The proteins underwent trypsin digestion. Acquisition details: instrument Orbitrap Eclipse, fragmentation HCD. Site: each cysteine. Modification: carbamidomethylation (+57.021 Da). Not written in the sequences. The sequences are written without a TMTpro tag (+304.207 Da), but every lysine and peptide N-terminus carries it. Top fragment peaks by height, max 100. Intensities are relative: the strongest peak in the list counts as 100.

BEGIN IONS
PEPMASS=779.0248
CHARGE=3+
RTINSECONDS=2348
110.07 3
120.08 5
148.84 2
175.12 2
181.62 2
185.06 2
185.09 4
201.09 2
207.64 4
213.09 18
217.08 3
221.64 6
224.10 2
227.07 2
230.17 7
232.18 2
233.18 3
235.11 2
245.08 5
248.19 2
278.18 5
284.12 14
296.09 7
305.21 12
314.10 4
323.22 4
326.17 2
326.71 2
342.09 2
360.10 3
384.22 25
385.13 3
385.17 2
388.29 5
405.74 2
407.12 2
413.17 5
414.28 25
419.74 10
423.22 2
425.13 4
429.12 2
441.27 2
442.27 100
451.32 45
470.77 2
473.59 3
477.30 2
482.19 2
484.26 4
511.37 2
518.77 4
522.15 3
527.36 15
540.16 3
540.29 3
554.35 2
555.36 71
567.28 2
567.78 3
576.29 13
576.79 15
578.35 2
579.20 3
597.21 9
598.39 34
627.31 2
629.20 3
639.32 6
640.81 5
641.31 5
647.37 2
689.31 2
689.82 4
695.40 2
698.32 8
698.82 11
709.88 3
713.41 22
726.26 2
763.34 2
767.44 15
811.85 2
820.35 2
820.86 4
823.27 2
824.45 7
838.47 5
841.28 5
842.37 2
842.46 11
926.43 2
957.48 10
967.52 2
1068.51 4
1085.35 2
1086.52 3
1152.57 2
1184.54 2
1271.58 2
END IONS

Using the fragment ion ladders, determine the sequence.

A precursor at m/z 779.0248 with charge 3+ means a neutral mass of 2334.053 Da.

y series | from C-terminus | start H2O + H+ (19.018):
y1 451.32: +432.30 = K(+304.21)
y2 598.39: +147.07 = F
y3 713.41: +115.02 = D
y4 842.46: +129.05 = E
y5 957.48: +115.02 = D
y6 1086.52: +129.04 = E
Gap between the last y ion and the whole peptide (MH+): 1248.54 = a gap, left open

The b ladder begins at 1.007 (a proton) and is read from the N-terminus:
b1 442.27: +441.26 = H with the terminal +304.21
b2 555.36: +113.09 = L/I
b4 767.44: +212.08 = a gap that may be D + P (this step gives no order)
b5 838.47: +71.03 = A
b6 967.52: +129.05 = E

Given the precursor mass, the b ion at 967.52 and the y ion at 1086.52 break bonds that are 282.03 apart: a gap, left open

These singly charged ions give only part of the sequence: HL(212.08 Da)AE(282.03 Da)EDEDFK. L is written for L/I.

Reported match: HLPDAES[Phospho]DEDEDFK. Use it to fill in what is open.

The gap of 212.08 is PD, calculated 212.080.
The gap of 282.03 is S[Phospho]D, calculated 282.025.
The peptide's calculated mass is 2334.055 Da.

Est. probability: 0.99
Annotated peaks: 442.27 b1+, 555.36 b2+, 451.32 y1+, 598.39 y2+, 414.28 a1+, 384.22 b4++, 713.41 y3+, 213.09 internal-PD, 527.36 a2+, 576.79 b8-H3PO4++ M+1, 767.44 b4+, 284.12 internal-PDA, 576.29 b8-H3PO4++, 305.21 tag ion, 698.82 b10-H3PO4++ M+1, 842.46 y4+, 957.48 y5+, 419.74 b5++, 698.32 b10-H3PO4++, 824.45 y4-H2O+, 221.64 b1++, 838.47 b5+, 641.31 b9-H3PO4++ M+1, 413.17 internal-PDAE, 245.08 internal-DE, 278.18 b2++, 640.81 b9-H3PO4++, 120.08 F immonium, 1068.51 y6-H2O+, 484.26 b6++, 518.77 b7-H3PO4++, 185.09 internal-PD-CO, 1086.52 y6+, 110.07 H immonium, 360.10 internal-DED, 217.08 internal-DE-CO, 326.17 internal-LPD, 326.71 b3++, 342.09 internal-DED-H2O, 967.52 b6+, 227.07 internal-DE-H2O, 820.35 b12-H3PO4++, 1184.54 y7-NH3+, 201.09 internal-AE, 695.40 y3-H2O+